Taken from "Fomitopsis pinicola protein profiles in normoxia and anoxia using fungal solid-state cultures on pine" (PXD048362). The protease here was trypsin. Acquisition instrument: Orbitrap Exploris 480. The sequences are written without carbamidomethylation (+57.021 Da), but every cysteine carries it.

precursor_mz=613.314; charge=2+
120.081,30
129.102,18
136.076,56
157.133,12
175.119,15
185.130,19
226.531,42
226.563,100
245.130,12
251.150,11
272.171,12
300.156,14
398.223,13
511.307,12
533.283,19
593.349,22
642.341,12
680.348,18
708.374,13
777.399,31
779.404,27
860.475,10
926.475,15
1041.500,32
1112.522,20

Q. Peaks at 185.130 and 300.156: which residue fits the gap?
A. The residue mass of aspartate (D) is 115.027, which matches the gap of 115.026.

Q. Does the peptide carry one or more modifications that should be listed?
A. No, nothing to report.

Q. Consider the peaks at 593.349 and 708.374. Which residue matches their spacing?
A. Between the peaks lies a gap of 115.025, matching aspartate (D), for which the residue mass is 115.027.

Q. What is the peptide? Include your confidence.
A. IADFADIFTGR
Certainty: 99%

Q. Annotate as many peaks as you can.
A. y1 at 175.119, y5 at 593.349, y6 at 708.374, y7 at 779.404, y8 at 926.475, y9 at 1041.500, y10 at 1112.522, b2 at 185.130, b3 at 300.156, a2 at 157.133, immonium F at 120.081